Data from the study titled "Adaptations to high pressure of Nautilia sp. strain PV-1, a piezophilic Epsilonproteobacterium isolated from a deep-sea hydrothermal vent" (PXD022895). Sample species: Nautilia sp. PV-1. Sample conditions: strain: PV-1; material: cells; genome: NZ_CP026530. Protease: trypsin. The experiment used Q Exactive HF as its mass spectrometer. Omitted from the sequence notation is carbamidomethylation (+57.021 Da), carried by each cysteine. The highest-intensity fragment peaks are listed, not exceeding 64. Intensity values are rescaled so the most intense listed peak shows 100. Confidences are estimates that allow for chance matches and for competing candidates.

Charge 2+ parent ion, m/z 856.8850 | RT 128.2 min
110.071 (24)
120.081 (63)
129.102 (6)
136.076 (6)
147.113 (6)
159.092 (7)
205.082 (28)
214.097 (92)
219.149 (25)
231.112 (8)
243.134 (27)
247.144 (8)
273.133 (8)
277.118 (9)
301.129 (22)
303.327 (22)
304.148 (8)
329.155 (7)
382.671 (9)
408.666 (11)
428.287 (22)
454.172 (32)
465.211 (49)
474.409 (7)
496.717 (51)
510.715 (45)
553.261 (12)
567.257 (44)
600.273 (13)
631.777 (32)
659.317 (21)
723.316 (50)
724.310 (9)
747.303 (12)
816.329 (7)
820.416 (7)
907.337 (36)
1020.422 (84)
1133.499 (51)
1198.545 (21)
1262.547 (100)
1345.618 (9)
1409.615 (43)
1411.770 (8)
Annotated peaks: y2 at 205.08 | y3 at 304.15 | b3 at 329.16 | b6 at 600.27 | b7 at 747.30 | b8 at 907.34 | b8^2 at 454.17 | b9 at 1020.42 | b9^2 at 510.72 | b10 at 1133.50 | b10^2 at 567.26 | b11 at 1262.55 | b11^2 at 631.78 | b12 at 1409.62 | b11-CH4SO at 1198.55 | b12-CH4SO at 1345.62 | internal-FV-CO at 219.15 | internal-IE at 243.13 | internal-FV at 247.14 | internal-EF at 277.12 | imm(F) at 120.08
Hits:
1. RGDAAEM(ox)CIIEFVGE: 99%
Formula: C71H113N19O26S2; Calculated monoisotopic mass: 1711.7546 Da; Precursor error: +0.5 ppm; Matched intensity: 60%; Bonds covered: 9 of 14; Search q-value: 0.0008; Source protein: Large ribosomal subunit protein bL17 (rplQ, B9L6T6); Location: 108-122; Neutral mass: 1711.755 Da; Residues whose order the peaks leave open: R1-D3, A4-E6, G14-E15